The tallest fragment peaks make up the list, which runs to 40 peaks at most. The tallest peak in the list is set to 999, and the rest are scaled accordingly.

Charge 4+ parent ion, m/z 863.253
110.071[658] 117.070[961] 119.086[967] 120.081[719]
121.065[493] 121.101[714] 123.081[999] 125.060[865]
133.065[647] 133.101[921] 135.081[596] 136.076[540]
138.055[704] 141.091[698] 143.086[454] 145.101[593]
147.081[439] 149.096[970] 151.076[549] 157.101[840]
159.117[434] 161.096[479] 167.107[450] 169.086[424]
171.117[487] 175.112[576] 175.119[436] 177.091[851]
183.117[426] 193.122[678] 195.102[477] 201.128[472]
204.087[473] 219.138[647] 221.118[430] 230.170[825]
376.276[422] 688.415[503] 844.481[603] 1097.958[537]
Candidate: [TMT6plex]-MQLLEIITTDK[TMT6plex]TSK[TMT6plex]DTTASAVAVGLR
Posterior probability: 60%
Competing matches: other - 40%
Peak annotations: 175.12 [y1]; 230.17 [tag ion]; 688.42 [y16+++]; 844.48 [b5]

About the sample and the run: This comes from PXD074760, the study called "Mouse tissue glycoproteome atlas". Sample organism: Mus musculus. Conditions of this sample: strain: C57BL/6N; material: small intestine; extract: glycopeptide enriched (ZIC-HILIC); sex: 5 male and 5 female mice plus pooled reference in one TMT set. Enzymatic digestion was performed using trypsin. Mass spectrometer: Orbitrap Exploris 240. Fragmentation method: HCD.